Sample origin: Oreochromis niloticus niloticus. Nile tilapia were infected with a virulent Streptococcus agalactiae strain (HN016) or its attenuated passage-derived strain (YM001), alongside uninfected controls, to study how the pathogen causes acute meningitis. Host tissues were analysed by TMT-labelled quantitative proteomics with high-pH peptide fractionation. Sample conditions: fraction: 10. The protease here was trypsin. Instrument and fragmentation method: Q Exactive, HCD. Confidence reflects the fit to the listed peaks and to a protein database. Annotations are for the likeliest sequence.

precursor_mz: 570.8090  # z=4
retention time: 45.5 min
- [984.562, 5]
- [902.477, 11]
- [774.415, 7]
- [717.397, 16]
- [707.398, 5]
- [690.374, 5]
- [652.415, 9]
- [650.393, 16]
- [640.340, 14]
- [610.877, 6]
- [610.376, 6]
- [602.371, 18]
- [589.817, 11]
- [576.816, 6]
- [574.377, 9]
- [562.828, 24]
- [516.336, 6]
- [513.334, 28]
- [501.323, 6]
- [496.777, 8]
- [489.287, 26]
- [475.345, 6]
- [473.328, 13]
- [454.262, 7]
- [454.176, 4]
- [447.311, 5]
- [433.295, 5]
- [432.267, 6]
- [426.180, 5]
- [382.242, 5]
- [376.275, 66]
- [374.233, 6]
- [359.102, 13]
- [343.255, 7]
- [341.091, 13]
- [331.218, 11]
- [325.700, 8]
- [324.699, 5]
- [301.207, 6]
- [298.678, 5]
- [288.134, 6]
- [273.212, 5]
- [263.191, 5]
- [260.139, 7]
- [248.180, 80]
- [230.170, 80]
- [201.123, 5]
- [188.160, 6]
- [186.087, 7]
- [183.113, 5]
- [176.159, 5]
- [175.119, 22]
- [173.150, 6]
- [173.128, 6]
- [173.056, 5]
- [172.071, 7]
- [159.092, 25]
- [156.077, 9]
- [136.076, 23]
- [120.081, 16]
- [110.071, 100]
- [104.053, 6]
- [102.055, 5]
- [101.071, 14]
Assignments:
110.071,H immonium
230.170,whole tag
376.275,y1
513.334,y2
489.287,b3
159.092,W immonium
602.371,b4
650.393,y3
717.397,b5
101.071,Q immonium
640.340,y8^2+
902.477,b7
331.218,b1
589.817,y7^2+
574.377,a4
325.700,y3^2+
496.777,y6^2+
186.087,int GQ
260.139,int TW-CO
774.415,b6
288.134,int TW
173.128,int VT-CO
432.267,b2
173.056,int DG
382.242,y4^2+
183.113,int VT-H2O
201.123,int VT
Peptide: [TMT6plex]-TTGLDGQVTWNDIHHK[TMT6plex]
How sure: near certain
Chemical formula: C95[13C]8H160N26[15N]2O30
Calculated monoisotopic mass: 2279.2064 Da
Mass error: +0.2 ppm
Intensity explained: 58%
Backbone bonds with an ion: 14 of 15
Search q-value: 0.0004
Protein: E3 ubiquitin-protein ligase (LOC100706631, A0A669E030)
Location: 255-270
Species: Oreochromis niloticus
Observed mass: 2279.207 Da
Residues whose order the peaks leave open: N11-D12